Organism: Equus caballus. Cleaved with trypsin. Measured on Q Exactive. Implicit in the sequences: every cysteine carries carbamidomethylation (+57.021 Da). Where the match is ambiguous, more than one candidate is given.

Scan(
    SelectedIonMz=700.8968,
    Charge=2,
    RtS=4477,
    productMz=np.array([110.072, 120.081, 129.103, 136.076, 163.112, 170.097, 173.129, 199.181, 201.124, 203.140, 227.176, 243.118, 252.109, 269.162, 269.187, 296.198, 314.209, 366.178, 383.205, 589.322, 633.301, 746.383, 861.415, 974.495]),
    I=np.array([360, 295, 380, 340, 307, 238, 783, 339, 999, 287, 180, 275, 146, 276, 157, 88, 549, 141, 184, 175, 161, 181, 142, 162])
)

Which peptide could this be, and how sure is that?
SLILLDLSYNHL (very high)

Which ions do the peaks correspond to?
{"b2": 201.124, "a2": 173.129, "b3": 314.209, "imm(H)": 110.072, "imm(Y)": 136.076, "LI-28 internal": 199.181, "y2": 269.162, "y3": 383.205, "y6": 746.383, "LI internal": 227.176, "y8": 974.495, "y5": 633.301, "NH internal": 252.109, "y7": 861.415, "y3-17": 366.178, "b3-18": 296.198}

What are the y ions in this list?
y2, y3, y5, y6, y7 and y8.

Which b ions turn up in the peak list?
b2 and b3.